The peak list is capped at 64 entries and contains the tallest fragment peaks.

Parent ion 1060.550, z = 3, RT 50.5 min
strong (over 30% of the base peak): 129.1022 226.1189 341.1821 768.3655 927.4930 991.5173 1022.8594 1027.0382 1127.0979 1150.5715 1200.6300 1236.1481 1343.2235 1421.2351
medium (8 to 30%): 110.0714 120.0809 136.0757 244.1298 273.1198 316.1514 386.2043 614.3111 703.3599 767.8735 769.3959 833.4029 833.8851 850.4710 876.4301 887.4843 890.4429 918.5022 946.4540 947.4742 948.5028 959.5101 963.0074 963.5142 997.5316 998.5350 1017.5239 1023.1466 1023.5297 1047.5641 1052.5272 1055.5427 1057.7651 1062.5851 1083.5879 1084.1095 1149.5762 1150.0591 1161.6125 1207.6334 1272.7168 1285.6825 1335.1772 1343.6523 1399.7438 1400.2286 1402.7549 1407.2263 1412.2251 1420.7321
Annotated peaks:
y2-H2O 226.1189
y3 341.1821
imm. Y 136.0757
b10 1149.5762
y9 isotope 998.5350
y9 997.5316
imm. F 120.0809
b15 2+ 833.4029
b13 2+ 703.3599
b17 2+ 946.4540
y2 244.1298
b14 2+ 767.8735
Peptide call: FGTPDSRQFIQGAEMILYKDLQKTAPQP
Assignment confidence: strong, 90%
Alternative assignments: none
Modifications: none
Calculated monoisotopic mass: 3178.6121 Da
Explained intensity: 18%
Backbone bonds with an ion: 8 of 27
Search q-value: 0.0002
Protein match: Glycosyltransferase RgtA/B/C/D-like domain-containing protein (Amuc_0313, B2UMU9)
Residues: 598-625
Stretches of unproven order: F1-I10, Q11-A13, Y18-K19, D20-A25, Q27-P28

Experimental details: Sample species: Akkermansia muciniphila ATCC BAA-835. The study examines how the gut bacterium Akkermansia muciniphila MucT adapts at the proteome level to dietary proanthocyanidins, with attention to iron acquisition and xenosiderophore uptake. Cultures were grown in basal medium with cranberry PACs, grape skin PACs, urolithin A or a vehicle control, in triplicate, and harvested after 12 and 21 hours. Proteins were subjected to digestion with trypsin. The mass spectrometer used was Orbitrap Exploris 480, with HCD as the fragmentation method.